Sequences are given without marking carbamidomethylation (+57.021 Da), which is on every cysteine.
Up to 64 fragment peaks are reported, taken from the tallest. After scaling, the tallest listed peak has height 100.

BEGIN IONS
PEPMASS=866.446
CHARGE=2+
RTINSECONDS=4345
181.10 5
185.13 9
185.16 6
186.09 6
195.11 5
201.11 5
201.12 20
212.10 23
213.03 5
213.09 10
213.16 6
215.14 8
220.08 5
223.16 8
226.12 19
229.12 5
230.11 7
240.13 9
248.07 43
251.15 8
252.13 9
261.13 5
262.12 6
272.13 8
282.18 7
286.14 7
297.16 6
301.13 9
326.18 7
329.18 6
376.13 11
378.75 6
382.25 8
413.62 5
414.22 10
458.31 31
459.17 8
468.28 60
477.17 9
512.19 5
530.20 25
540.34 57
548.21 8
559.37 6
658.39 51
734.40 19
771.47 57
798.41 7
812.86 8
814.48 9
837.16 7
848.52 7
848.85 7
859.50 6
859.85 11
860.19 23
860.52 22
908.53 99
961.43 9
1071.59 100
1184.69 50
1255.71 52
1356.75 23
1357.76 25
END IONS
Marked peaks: {"458.31": "y4", "658.39": "y6 +AE", "771.47": "y7 +I", "908.53": "y8 +H", "1071.59": "y9 +Y", "1184.69": "y10 +L", "1255.71": "y11 +A", "1356.75": "y12 +T", "248.07": "b2 +SC", "376.13": "b3 +Q", "477.17": "b4 +T", "548.21": "b5 +A", "961.43": "b8 +LYH", "734.40": "y13-NH3^2", "459.17": "b4-H2O", "530.20": "b5-H2O", "220.08": "a2", "185.13": "internal AL", "185.16": "internal LV-CO", "212.10": "internal QT-H2O", "213.16": "internal LV", "223.16": "internal HI-CO", "230.11": "internal QT", "251.15": "internal HI", "272.13": "internal AEA", "301.13": "internal YH", "414.22": "internal LYH", "1357.76": "y12 M+1"}
Possible sequences:
1) SCQTALYHIAEALVR [almost certain]
Modified residues: only the fixed ones
Formula: C75H122N22O23S
Calculated mass: 1730.8774 Da
Intensity explained: 64%
Cleavages seen: 9 of 14
Order taken from the database: S1-C2, A10-E11, A12-R15

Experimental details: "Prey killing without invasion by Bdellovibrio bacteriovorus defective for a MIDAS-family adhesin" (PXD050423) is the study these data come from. Proteomics of empty E. coli prey bdelloplasts left after predation by a Bdellovibrio bacteriovorus mutant lacking the MIDAS adhesin gene bd0875. The aim was to show that predator proteins secreted during failed invasion remain in the dead prey. A single enriched sample was analysed. Recorded for this sample: organism: Escherichia coli prey with Bdellovibrio bacteriovorus predator; strain: B. bacteriovorus HD100 Δbd0875 on E. coli S17-1; material: empty bdelloplasts enriched by Percoll gradient; genotype: predator deletion of bd0875 (MIDAS adhesin). Protein cleavage by trypsin. Setup: Q Exactive, HCD.